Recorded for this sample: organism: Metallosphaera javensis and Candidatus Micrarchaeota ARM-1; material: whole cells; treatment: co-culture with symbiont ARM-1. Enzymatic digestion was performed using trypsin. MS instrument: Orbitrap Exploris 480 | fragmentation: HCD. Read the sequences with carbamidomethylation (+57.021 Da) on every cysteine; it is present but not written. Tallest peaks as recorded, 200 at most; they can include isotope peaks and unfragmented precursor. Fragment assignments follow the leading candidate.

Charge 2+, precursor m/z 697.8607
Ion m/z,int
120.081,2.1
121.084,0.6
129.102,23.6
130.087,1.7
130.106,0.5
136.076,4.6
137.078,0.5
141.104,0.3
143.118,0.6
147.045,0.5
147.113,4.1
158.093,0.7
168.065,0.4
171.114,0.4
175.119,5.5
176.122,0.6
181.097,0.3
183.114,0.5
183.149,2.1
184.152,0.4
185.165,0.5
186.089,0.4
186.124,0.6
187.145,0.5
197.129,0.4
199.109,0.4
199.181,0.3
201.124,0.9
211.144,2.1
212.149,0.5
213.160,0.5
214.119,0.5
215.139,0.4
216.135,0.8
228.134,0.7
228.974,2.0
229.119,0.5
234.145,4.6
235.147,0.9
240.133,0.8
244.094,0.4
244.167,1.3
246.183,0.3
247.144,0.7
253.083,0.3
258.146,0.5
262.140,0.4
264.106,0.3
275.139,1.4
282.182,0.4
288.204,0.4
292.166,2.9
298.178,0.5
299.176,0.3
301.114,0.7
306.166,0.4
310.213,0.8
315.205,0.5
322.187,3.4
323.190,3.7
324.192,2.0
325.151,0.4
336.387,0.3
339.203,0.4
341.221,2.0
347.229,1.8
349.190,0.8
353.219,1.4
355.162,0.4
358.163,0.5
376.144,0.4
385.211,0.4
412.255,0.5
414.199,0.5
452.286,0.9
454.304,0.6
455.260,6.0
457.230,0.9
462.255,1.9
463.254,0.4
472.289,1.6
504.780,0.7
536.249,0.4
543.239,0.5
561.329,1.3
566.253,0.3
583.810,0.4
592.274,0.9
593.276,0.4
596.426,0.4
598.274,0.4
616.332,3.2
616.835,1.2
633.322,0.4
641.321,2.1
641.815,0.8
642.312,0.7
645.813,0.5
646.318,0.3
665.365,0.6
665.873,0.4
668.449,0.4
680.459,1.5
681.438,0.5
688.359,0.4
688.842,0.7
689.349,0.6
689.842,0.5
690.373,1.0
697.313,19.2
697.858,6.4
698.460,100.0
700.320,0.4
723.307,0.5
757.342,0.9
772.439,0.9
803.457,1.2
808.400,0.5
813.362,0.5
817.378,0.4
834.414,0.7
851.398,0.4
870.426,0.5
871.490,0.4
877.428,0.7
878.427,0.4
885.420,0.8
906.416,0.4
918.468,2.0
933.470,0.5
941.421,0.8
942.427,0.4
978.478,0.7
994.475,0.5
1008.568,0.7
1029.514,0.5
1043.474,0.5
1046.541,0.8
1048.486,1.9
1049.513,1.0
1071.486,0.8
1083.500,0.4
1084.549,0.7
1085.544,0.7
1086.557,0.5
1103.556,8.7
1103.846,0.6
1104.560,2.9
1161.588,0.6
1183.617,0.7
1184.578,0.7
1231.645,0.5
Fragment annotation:
129.102	y1-18
130.087	y1-17
130.106	y1-18 iso1
136.076	immonium Y
137.078	immonium Y iso1
147.113	y1
216.135	y2-18
234.145	y2
235.147	y2 iso1
275.139	b2-17
292.166	b2
301.114	GQD internal
347.229	y3
349.190	b3
358.163	DLE internal
414.199	GQDL internal
457.230	DLEV internal
462.255	y4
561.329	y5
592.274	b5
593.276	b5 iso1
616.332	y11^2
616.835	y11^2 iso1
690.373	y6
697.858	precursor^2
803.457	y7
817.378	b7-17
834.414	b7
918.468	y8
933.470	b8
1029.514	y9-17
1046.541	y9
1048.486	b9
1085.544	y10-18
1086.557	y10-18 iso1
1103.556	y10
1104.560	y10 iso1
1161.588	b10
1231.645	y11
Candidate: YKGQDLEVDISK
Certainty: confident, 99%
Formula: C61H99N15O22 | Monoisotopic mass: 1393.7089 Da | Error: -1.5 ppm | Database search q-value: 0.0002 | Observed mass: 1393.707 Da | Residues the ladder does not order: none